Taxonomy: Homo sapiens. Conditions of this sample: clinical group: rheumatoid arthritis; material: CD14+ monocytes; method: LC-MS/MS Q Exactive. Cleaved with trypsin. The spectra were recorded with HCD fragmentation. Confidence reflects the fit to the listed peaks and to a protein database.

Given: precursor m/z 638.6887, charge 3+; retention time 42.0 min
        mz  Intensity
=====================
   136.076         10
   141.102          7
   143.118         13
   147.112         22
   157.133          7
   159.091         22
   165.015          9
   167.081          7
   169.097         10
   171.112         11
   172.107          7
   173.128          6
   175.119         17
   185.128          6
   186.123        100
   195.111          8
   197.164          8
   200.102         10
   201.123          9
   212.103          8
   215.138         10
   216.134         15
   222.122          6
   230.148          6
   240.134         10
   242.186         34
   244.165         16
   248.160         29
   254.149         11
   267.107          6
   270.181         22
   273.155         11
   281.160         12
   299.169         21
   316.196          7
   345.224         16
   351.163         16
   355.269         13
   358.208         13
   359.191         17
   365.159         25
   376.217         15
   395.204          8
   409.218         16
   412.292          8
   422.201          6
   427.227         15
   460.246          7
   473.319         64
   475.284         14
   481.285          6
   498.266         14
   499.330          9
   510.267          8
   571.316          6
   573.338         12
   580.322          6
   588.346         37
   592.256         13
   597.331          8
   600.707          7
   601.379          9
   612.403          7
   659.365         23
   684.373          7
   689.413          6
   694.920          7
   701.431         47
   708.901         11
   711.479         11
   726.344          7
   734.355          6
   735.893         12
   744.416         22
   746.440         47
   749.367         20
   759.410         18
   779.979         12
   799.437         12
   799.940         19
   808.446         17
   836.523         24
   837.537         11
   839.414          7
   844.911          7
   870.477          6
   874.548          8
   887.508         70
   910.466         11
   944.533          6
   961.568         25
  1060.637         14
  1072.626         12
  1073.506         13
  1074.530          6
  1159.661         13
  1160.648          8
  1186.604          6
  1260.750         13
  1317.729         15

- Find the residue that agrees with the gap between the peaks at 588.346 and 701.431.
  For a gap of 113.085, the match is leucine or isoleucine (L/I), with residue mass 113.084.

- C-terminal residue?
  K, that is, lysine.

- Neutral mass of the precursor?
  (m/z − 1.00728) × 3 = 1913.044 Da.

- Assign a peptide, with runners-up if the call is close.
  #1 (+42.01)-AGKQAVSASGKWLDGIRK | 0.99

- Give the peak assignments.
  - 147.112: y1
- 159.091: imm. W
- 273.155: internal SGK
- 281.160: b3-18
- 299.169: b3
- 409.218: b4-18
- 427.227: b4
- 473.319: y4
- 498.266: b5
- 571.316: y5-17
- 580.322: y10^2+
- 588.346: y5
- 597.331: b6
- 659.365: y12^2+
- 684.373: b7
- 701.431: y6
- 708.901: y13^2+
- 744.416: y14^2+
- 799.437: y15-18^2+
- 799.940: y15-17^2+
- 808.446: y15^2+
- 870.477: y7-17
- 887.508: y7
- 1072.626: y9
- 1159.661: y10
- 1317.729: y12
Probably mixed in: IKLGLKSLVSKGTLVQTK, 3+, precursor 638.41. Ions: b2 242.186, y2 248.160, b3 355.269, y3 376.217, b4 412.292, y4 475.284, y6 689.413, y7 746.440, y9 961.568, y10 1060.637, y12 1260.750